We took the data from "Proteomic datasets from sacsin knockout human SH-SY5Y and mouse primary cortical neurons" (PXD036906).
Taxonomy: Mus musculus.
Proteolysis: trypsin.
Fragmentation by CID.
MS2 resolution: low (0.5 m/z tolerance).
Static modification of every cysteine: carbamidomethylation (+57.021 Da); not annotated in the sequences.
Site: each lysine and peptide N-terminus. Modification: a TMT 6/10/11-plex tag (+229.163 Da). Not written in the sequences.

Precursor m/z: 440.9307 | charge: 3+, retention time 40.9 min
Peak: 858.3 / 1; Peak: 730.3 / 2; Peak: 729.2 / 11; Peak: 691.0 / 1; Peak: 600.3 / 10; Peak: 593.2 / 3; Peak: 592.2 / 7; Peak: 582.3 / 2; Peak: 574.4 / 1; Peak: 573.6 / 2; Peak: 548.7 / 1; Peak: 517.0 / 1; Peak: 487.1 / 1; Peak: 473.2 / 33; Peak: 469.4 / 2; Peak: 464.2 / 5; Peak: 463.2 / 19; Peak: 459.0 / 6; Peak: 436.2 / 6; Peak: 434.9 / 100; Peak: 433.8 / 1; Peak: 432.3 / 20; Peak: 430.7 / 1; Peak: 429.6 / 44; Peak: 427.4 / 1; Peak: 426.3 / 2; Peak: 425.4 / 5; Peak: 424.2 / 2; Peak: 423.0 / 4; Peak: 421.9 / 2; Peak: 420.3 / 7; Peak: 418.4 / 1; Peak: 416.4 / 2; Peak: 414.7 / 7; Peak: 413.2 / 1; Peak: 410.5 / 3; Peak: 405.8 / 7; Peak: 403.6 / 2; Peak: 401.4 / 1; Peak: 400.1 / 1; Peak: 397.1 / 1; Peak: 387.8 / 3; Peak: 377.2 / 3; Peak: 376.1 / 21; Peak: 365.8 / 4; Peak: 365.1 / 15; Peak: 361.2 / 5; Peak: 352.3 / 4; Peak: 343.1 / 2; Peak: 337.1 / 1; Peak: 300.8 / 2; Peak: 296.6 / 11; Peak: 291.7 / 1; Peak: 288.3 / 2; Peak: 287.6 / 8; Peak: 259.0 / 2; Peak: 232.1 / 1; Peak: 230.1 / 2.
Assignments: 376.1 y_1+ +K, 463.2 y_2+ +S, 592.2 y_3+ +E, 296.6 y_3++, 361.2 y_4++ +E, 600.3 b_4+, 300.8 b_4++, 729.2 b_5+ +E, 365.1 b_5++, 429.6 b_6++ +E, 473.2 b_7++ +S, 434.9 precursor-H2O+++, 377.2 y_1+ isotope, 593.2 y_3+ isotope, 730.3 b_5+ isotope
Rank 1: VASLEESK
Reliability: 0.99
Modified residues: only the fixed ones
Calculated monoisotopic mass: 1319.7702 Da
Error: +0.0 ppm
Explained intensity: 69%
Backbone bonds with an ion: 4 of 7
Protein: Cytoskeleton-associated protein 4 (Ckap4, Q8BMK4)
Protein positions: 252-259
Taxon: Mus musculus
Order not fixed by the main ion series: V1-L4